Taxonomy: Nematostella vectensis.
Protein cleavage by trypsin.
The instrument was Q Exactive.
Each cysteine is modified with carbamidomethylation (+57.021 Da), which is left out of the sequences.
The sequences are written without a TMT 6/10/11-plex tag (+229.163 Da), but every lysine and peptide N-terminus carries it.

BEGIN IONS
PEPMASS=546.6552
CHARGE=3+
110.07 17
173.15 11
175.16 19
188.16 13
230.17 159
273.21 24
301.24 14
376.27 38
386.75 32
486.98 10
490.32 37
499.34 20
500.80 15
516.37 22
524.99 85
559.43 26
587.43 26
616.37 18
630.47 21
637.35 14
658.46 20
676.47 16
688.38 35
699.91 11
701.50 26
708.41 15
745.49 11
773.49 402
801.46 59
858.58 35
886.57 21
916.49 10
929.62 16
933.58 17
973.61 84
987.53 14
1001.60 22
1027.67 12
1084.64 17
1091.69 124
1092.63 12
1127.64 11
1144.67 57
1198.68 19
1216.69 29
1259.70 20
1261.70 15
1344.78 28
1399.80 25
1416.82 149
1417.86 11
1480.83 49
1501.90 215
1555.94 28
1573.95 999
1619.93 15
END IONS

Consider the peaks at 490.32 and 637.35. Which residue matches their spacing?
That is a gap of 147.03, so it matches methionine (M) with oxidation (residue mass 147.04).

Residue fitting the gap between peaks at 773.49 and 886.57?
The gap is 113.08, which matches leucine or isoleucine (L/I), residue mass 113.08.

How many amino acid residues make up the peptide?
The peptide is 8 residues long.

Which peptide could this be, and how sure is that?
KADIDM[+15.9949]NK
Confidence in the match: 99%

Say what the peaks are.
230.17 cleaved tag, 376.27 y_1, 490.32 y_2, 559.43 a_1, 587.43 b_1, 630.47 a_2, 637.35 y_3, 658.46 b_2, 688.38 y_4-64, 745.49 a_3, 773.49 b_3, 801.46 y_5-64, 858.58 a_4, 886.57 b_4, 916.49 y_6-64, 973.61 a_5, 987.53 y_7-64, 1001.60 b_5, 1084.64 b_6-64, 1198.68 b_7-64

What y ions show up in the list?
y1, y2 and y3.

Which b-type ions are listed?
b1, b2, b3, b4 and b5.

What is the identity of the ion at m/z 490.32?
What appears at m/z 490.32 is y_2, namely the last 2 residues (NK), charge 1+.

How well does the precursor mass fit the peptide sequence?
m/z (calc) = 546.6548; error = +0.7 ppm.